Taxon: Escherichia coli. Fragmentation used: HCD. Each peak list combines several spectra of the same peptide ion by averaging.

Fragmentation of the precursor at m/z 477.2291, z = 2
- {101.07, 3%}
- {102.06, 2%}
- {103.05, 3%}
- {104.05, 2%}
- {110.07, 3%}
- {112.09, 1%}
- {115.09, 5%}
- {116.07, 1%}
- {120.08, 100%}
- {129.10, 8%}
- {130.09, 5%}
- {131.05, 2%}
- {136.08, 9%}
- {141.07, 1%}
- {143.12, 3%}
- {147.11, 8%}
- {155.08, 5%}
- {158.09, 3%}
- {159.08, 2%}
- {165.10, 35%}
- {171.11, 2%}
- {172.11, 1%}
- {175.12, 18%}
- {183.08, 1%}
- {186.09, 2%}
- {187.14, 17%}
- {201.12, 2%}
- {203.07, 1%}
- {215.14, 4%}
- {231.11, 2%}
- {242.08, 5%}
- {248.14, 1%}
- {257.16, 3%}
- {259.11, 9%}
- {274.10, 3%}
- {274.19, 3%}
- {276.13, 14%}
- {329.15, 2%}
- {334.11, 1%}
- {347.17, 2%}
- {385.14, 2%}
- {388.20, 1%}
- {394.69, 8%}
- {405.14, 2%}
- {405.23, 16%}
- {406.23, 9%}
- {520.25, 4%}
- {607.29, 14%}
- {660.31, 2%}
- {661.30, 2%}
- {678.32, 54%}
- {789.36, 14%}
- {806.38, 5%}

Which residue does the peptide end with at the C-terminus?
The residue is arginine (R).

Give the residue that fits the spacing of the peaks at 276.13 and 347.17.
A difference of 71.04 is observed; it matches alanine (A), residue mass 71.04.

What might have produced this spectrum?
FQASDMVR
Reliability: very high, 99%

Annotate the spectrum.
- y1, 175.12
- y2, 274.19
- y3, 405.23
- y4, 520.25
- y5, 607.29
- y6, 678.32
- y7, 806.38
- b2, 276.13
- b3, 347.17
- y1-NH3, 158.09
- y2-NH3, 257.16
- y3-NH3, 388.20
- y6-H2O, 660.31
- y6-NH3, 661.30
- y7-NH3, 789.36
- y7-H2O++, 394.69
- b2-NH3, 259.11
- a2, 248.14
- AS-H2O internal, 141.07
- AS internal, 159.08
- SD internal, 203.07
- MV internal, 231.11
- ASD internal, 274.10
- SDM internal, 334.11
- ASDM internal, 405.14
- Q immonium, 101.07
- M immonium, 104.05
- R-NH3 immonium, 112.09
- F immonium, 120.08
- y3 isotope, 406.23

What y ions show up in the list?
y1, y2, y3, y4, y5, y6 and y7.

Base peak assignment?
Peak m/z 120.08 -> F immonium: the immonium ion of phenylalanine.